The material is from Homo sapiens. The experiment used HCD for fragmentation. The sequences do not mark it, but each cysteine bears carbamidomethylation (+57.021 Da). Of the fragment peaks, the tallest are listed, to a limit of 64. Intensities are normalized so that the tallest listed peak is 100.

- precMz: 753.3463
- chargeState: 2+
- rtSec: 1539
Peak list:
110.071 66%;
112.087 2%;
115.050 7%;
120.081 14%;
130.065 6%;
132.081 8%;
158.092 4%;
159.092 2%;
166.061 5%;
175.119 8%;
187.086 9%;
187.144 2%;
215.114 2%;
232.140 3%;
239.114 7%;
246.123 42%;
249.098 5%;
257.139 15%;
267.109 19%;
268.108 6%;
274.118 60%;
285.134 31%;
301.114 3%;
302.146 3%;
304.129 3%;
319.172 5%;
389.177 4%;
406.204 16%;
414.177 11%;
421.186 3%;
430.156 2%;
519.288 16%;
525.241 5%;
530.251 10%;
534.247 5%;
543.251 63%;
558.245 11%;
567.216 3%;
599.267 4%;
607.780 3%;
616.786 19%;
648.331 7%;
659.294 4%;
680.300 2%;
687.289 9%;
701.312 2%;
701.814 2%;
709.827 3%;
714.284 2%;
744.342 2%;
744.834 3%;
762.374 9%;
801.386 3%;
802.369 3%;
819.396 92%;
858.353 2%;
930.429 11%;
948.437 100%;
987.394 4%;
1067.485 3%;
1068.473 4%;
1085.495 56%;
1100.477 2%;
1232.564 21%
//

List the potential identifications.
SWFHEGNEISSGR
Confidence: 0.99

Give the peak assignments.
110.071: immonium H
112.087: immonium R-NH3
120.081: immonium F
158.092: y1-NH3
159.092: immonium W
175.119: y1
215.114: y2-NH3
232.140: y2
239.114: internal HE-CO
246.123: a2
249.098: internal HE-H2O
257.139: internal FH-CO
267.109: internal HE
274.118: b2
285.134: internal FH
301.114: internal EGN
302.146: y3-NH3
319.172: y3
389.177: y4-NH3
406.204: y4
414.177: internal FHE
421.186: b3
430.156: internal EGNE
519.288: y5
530.251: a4
534.247: y10-H2O^2
543.251: y10^2
558.245: b4
607.780: y11-H2O^2
616.786: y11^2
648.331: y6
659.294: a5
687.289: b5
701.312: y12-NH3^2
701.814: y12-NH3^2 isotope
709.827: y12^2
744.342: precursor-H2O^2
744.834: precursor-NH3^2
762.374: y7
801.386: y8-H2O
802.369: y8-NH3
819.396: y8
858.353: b7
930.429: y9-H2O
948.437: y9
987.394: b8
1067.485: y10-H2O
1068.473: y10-NH3
1085.495: y10
1100.477: b9
1232.564: y11

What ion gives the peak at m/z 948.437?
The ion y9 accounts for m/z 948.437: the last 9 residues (EGNEISSGR), charge 1+.